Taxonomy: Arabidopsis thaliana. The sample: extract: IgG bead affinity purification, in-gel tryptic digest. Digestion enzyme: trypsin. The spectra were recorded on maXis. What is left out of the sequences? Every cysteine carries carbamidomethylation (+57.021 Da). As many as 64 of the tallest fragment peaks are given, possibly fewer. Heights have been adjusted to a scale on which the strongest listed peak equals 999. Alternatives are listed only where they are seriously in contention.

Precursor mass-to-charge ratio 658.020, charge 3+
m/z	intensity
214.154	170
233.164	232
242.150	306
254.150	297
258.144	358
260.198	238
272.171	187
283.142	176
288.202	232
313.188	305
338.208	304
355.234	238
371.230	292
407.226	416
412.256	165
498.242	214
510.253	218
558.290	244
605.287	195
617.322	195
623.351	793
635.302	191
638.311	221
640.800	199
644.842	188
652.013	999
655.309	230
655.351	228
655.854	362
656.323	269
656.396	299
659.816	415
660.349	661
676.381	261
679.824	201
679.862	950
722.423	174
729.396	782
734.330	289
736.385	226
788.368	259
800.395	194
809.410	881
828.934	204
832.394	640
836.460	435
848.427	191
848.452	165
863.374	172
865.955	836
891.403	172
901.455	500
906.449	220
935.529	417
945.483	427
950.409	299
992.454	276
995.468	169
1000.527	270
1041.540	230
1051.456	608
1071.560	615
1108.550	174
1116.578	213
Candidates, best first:
* QLLCVANTHVNVPHELK [0.99]
Monoisotopic mass: 1971.0360 Da | Share of listed intensity explained: 38% | Backbone bonds with an ion: 9 of 16 | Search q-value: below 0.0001 | Protein: Carbon catabolite repressor protein 4 homolog 1 (CCR4-1, Q8W0Z9) | Observed mass: 1971.038 Da | Stretches of unproven order: Q1-L2, A6-H9, P13-E15, L16-K17
Marked peaks:
| m/z | ion |
|---|---|
| 214.154 | a2 |
| 242.150 | b2 |
| 260.198 | y2 |
| 338.208 | b3-NH3 |
| 355.234 | b3 |
| 371.230 | y3-H2O |
| 498.242 | b4-NH3 |
| 510.253 | b9-H2O²⁺ |
| 623.351 | y5 |
| 652.013 | p-H2O³⁺ |
| 679.862 | y12²⁺ |
| 722.423 | y6 |
| 729.396 | y13²⁺ |
| 809.410 | y14²⁺ |
| 836.460 | y7 |
| 865.955 | y15²⁺ |
| 935.529 | y8 |
Apparently also in the isolation window: IQAVIEAGVCPR/2 at m/z 656.86, with y2 272.171, b3 313.188, b4 412.256, y7 788.368, y8 901.455, y9 1000.527, b10 1041.540, y10 1071.560